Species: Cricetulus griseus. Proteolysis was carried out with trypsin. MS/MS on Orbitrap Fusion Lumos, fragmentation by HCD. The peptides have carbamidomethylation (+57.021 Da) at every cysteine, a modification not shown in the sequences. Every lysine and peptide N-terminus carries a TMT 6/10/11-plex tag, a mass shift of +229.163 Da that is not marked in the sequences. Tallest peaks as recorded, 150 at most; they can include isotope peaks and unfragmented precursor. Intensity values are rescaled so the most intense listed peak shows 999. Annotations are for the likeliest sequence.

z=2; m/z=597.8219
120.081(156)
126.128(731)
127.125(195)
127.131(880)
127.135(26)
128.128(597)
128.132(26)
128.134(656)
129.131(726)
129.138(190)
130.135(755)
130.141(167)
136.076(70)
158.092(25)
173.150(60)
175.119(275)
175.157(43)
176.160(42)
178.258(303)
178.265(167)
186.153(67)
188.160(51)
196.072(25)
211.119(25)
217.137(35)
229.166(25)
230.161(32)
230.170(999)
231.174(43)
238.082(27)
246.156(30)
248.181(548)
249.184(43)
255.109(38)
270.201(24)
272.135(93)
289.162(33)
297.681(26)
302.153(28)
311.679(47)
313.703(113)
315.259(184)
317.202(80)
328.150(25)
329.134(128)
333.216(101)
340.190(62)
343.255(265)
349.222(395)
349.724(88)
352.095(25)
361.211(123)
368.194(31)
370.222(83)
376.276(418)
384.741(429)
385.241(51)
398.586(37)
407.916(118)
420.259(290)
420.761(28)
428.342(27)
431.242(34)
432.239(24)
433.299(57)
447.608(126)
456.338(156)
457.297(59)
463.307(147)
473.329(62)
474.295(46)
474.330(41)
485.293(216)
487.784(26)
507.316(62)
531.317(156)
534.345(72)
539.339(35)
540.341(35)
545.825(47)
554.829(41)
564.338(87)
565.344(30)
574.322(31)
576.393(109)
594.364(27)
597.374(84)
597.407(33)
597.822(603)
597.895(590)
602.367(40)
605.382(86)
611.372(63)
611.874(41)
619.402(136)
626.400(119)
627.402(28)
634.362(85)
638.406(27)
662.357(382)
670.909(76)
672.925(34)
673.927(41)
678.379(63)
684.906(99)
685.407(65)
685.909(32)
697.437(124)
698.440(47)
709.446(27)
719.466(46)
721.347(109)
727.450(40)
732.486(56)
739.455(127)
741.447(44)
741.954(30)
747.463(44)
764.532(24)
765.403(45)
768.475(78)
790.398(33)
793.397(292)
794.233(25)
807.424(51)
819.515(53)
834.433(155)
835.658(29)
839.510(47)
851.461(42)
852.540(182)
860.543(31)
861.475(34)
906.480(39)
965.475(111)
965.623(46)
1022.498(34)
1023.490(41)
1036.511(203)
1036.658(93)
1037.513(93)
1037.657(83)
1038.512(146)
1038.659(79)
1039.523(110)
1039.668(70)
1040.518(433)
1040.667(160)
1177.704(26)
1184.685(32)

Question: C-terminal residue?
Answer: Arginine, written R.

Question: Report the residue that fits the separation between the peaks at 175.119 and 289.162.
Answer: The gap amounts to 114.043; the matching residue is asparagine (N) at residue mass 114.043.

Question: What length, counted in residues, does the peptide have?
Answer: It contains 8 residues.

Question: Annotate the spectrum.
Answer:
126.13 → reporter ion
127.13 → reporter ion
127.13 → reporter ion
127.14 → reporter ion
128.13 → reporter ion
128.13 → reporter ion
128.13 → reporter ion
129.13 → reporter ion
129.14 → reporter ion
130.14 → reporter ion
130.14 → reporter ion
158.09 → y1-NH3
175.12 → y1
230.17 → tag ion
231.17 → tag ion isotope
272.14 → y2-NH3
289.16 → y2
333.22 → a1
361.21 → b1
474.30 → b2
531.32 → b3
597.82 → precursor++
634.36 → a4
662.36 → b4
721.35 → y6
765.40 → a5
793.40 → b5
834.43 → y7
906.48 → b6

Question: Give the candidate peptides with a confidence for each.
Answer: MIGMMLNR, confident, 99%

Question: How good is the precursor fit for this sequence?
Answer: Computed m/z 597.8216, giving +0.6 ppm error.